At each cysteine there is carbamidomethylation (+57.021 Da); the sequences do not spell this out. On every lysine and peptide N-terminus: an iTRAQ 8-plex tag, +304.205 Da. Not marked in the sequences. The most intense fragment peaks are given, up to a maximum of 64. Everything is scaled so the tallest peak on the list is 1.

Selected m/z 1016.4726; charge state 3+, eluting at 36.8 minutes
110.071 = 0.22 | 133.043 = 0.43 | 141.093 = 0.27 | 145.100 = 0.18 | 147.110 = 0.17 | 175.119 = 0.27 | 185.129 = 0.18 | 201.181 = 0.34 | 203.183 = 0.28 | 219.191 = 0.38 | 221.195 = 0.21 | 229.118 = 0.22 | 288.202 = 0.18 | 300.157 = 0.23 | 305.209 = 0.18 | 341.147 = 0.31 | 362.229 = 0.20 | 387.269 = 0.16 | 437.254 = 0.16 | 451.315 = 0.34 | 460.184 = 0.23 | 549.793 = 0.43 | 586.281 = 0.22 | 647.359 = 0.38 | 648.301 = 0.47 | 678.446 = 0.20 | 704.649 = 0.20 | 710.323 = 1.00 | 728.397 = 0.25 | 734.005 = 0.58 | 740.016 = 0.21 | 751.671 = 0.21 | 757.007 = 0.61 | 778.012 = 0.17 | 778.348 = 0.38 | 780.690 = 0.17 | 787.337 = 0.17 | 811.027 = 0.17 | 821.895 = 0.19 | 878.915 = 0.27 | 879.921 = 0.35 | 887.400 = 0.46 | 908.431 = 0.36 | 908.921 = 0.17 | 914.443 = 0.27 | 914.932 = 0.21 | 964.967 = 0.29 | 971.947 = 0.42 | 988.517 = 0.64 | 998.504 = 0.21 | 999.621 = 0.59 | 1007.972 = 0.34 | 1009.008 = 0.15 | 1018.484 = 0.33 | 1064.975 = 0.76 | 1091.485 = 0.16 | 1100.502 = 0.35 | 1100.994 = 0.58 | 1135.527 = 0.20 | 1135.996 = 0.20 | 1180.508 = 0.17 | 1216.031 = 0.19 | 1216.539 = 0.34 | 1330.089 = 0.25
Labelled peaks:
b1 +G: 362.229
b4 +GID: 647.359
b8²⁺: 549.793
b13²⁺: 821.895
b14²⁺ +N: 878.915
b15²⁺ +A: 914.443
b16²⁺ +D: 971.947
b18²⁺ +AD: 1064.975
b19²⁺ +A: 1100.502
b20²⁺ +C: 1180.508
b21²⁺ +A: 1216.031
b23²⁺ +ID: 1330.089
b19-H2O²⁺: 1091.485
int. CAID: 460.184
imm. H: 110.071
imm. C(cam): 133.043
cleaved tag: 305.209
b19²⁺ 13C: 1100.994
b21²⁺ 13C: 1216.539
Peptide candidates:
- GGIDSAHRPGCTENADADACAIDIAVS (confidence 0.90)
Mods: only the fixed ones; Chemical formula: C116[13C]7H199N38[15N]O47S2; Precursor mass error: -2.2 ppm; Bond coverage: 12 of 26; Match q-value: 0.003; Observed mass: 3046.396 Da; Cleavage: one end was not made by the enzyme

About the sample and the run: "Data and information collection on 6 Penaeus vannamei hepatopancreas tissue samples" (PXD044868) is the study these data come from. Sample organism: Penaeus vannamei. The peptides come from proteins digested with trypsin. Instrument: Q Exactive HF.